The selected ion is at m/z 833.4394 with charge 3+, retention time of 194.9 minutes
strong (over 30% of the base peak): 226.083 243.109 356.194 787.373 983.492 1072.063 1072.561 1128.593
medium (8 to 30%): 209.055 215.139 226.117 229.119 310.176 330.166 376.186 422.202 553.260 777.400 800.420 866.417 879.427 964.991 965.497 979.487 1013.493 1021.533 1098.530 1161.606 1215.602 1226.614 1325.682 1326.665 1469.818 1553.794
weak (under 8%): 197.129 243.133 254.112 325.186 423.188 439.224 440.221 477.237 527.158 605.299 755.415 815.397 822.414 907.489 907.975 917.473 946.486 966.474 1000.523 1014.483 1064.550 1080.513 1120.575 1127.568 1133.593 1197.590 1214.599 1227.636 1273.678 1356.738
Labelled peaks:
| m/z | ion |
|---|---|
| 310.176 | y2 +YK |
| 553.260 | y4 +NE |
| 787.373 | y6 +PH |
| 983.492 | y8 +PV |
| 1098.530 | y9 +D |
| 1226.614 | y10 +K |
| 1325.682 | y11 +V |
| 1553.794 | y13 +DI |
| 777.400 | y13(2+) |
| 964.991 | y16(2+) +DFI |
| 1021.533 | y17(2+) +I |
| 1072.063 | y18(2+) +T |
| 1128.593 | y19(2+) +L |
| 243.109 | b2 +NQ |
| 356.194 | b3 +L |
| 966.474 | y8-NH3 |
| 1080.513 | y9-H2O |
| 605.299 | y10-NH3(2+) |
| 226.083 | b2-NH3 |
| 815.397 | b7-NH3 |
| 197.129 | internal PV |
| 215.139 | internal LT |
| 229.119 | internal ID |
| 330.166 | internal TID |
| 376.186 | internal IDF |
| 477.237 | internal TIDF |
| 965.497 | y16(2+) 13C |
| 1072.561 | y18(2+) 13C |
Ranking:
1) NQLTIDFIDIVKDPVPHNEYK 99%
Molecular formula: C114H176N28O35; Protein match: Membrane-associated phosphatidylinositol transfer protein 2 (PITPNM2, Q9BZ72); Location: 134-154; Species: Homo sapiens; Observed mass: 2497.296 Da

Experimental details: This one is from Homo sapiens. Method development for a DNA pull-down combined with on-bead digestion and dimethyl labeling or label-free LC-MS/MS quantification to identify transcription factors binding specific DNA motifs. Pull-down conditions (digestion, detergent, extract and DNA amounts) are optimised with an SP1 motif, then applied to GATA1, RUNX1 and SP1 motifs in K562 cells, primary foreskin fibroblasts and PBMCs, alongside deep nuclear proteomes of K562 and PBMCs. Sample conditions: material: peripheral blood mononuclear cell nuclear extract; treatment: none (nuclear proteome); extract: nuclear extract, FASP digest; method: label-free, SAX fractionation; fraction: SAX pH 3. The protein sample was treated with trypsin for digestion. Fragmentation method: HCD.